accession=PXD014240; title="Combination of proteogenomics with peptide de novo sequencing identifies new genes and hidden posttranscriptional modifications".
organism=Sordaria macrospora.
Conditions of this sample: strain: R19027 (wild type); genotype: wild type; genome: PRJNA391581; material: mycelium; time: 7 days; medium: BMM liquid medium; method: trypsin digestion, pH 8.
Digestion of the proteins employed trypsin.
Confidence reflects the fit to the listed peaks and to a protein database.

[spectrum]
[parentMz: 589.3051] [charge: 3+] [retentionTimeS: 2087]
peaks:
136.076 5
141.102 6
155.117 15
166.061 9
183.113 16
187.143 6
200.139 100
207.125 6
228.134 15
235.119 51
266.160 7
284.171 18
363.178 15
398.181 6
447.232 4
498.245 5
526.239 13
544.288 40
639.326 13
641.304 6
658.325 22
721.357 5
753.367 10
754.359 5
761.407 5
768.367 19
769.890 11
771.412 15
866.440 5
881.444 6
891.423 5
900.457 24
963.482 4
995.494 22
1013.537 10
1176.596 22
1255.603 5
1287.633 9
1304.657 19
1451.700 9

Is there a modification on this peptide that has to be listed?
None.

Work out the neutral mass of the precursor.
Mass (neutral) 1764.893 Da, computed as (m/z − 1.00728) × 3.

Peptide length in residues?
Peptide length = 14 residues.

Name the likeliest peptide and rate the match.
NIPHQYIEINPYHK
How sure: 0.99

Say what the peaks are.
136.08 immonium Y | 200.14 a2 | 207.13 int PH-CO | 228.13 b2 | 235.12 int PH | 266.16 y2-H2O | 284.17 y2 | 363.18 int PHQ | 398.18 int PYH | 447.23 y3 | 498.25 b8^2 | 526.24 int PHQY | 544.29 y4 | 639.33 int PHQYI | 641.30 y5-NH3 | 658.33 y5 | 721.36 y11^2 | 753.37 b6 | 768.37 int PHQYIE | 769.89 y12^2 | 771.41 y6 | 866.44 b7 | 900.46 y7 | 995.49 b8 | 1013.54 y8 | 1176.60 y9 | 1287.63 y10-NH3 | 1304.66 y10

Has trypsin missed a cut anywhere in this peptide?
No, none.

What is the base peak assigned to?
m/z 200.139 corresponds to a2, i.e. the first 2 residues (NI), charge 1+, minus CO.

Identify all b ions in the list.
b2, b6, b7 and b8.

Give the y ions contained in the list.
y2, y3, y4, y5, y6, y7, y8, y9, y10, y11 and y12.